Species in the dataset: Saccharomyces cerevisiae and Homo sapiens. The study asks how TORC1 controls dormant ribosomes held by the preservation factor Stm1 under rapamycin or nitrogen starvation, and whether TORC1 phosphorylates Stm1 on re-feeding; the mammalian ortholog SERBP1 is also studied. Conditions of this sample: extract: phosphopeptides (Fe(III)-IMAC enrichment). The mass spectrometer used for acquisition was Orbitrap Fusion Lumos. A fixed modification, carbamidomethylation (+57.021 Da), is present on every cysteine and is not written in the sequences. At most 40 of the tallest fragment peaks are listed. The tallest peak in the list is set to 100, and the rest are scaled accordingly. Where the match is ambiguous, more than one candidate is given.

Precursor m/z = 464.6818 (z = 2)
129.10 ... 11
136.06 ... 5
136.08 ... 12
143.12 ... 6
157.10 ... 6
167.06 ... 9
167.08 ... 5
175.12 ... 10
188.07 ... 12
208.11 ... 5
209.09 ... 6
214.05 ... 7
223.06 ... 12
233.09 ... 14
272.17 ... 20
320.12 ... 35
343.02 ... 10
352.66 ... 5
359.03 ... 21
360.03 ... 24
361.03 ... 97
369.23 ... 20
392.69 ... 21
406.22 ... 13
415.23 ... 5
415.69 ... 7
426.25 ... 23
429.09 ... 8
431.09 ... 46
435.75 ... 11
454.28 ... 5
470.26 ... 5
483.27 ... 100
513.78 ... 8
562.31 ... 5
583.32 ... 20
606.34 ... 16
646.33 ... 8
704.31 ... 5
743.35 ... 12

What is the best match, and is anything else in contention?
DS[+79.9663]YGGPPR
Reliability: 0.99

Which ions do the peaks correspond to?
imm. Y = 136.08 | y1+ = 175.12 | y2+ = 272.17 | y3+ = 369.23 | prec-H3PO4++ = 415.69 | y4+ = 426.25 | y5+ = 483.27 | y6+ = 646.33

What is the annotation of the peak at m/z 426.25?
The ion y4+ gives the peak at m/z 426.25; it corresponds to the last 4 residues (GPPR), charge 1+.

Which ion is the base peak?
The signal at m/z 483.27 corresponds to y5+, namely the last 5 residues (GGPPR), charge 1+.